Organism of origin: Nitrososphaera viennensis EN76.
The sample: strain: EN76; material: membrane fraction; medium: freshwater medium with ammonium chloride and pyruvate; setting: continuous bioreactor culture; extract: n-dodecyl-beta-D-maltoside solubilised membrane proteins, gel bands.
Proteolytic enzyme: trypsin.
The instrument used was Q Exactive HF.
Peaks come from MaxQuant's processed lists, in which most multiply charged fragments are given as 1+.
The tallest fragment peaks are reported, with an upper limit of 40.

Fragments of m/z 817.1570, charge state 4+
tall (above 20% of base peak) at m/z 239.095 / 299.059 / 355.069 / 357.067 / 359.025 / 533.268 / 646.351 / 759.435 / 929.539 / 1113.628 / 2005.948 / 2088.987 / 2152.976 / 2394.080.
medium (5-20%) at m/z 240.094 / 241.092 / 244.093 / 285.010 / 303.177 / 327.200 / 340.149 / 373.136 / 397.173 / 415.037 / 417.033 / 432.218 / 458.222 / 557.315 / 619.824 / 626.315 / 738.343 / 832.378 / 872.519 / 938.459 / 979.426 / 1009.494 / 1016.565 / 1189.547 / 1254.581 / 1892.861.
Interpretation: AGLAM[Dioxidation]KDMEFVQFHPTGIM[Oxidation]PSGILITEGAR (prob. 20%); else AGLAMKDM[Dioxidation]EFVQFHPTGIM[Oxidation]PSGILITEGAR (prob. 20%); else something unlisted (prob. 60%)
The doubt is over which residue is modified.
Precursor neutral mass: 3264.599 Da
Peak annotations (best match):
303.177  y3
432.218  y4
533.268  y5
557.315  y11(2+)
646.351  y6
759.435  y7
872.519  y8
929.539  y9
979.426  b9
1016.565  y10
1113.628  y11
1892.861  b17
2005.948  b18
2088.987  b19-CH4SO
2152.976  b19
2394.080  b22